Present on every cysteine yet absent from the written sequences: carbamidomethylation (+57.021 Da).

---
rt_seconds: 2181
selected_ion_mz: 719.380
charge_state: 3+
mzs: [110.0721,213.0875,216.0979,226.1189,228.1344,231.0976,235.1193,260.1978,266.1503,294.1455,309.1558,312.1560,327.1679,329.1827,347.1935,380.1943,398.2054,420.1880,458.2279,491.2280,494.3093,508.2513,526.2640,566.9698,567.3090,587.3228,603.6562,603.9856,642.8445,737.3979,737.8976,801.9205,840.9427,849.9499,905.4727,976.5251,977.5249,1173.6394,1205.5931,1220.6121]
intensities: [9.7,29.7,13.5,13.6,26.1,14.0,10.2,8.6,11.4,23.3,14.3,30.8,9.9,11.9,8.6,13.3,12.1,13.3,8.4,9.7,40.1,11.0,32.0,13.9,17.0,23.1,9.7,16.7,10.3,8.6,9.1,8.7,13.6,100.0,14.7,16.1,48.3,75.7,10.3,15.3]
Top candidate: ETVQPGATAQPASSHSLPHIK (strong, 90%)
Mods: none; Calculated monoisotopic mass: 2155.1022 Da; Matched intensity: 65%; Neutral mass: 2155.118 Da
Identified fragments: {"y2": 260.1978, "y4": 494.3093, "y11": 1173.6394, "y11++": 587.3228, "y14++": 737.3979, "y17++": 849.9499, "b2": 231.0976, "b4": 458.2279, "y12-NH3++": 642.8445, "y17-H2O++": 840.9427, "y18-NH3++": 905.4727, "b2-H2O": 213.0875, "b3-H2O": 312.1560, "internal-QP": 226.1189, "internal-VQ": 228.1344, "internal-PH": 235.1193, "internal-PGAT": 327.1679, "internal-TVQ": 329.1827, "internal-TAQP": 398.2054, "internal-PGATAQ": 526.2640, "immonium H": 110.0721, "y14++ iso1": 737.8976}

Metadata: The biological material was derived from Homo sapiens. Note that fragmentation was by HCD.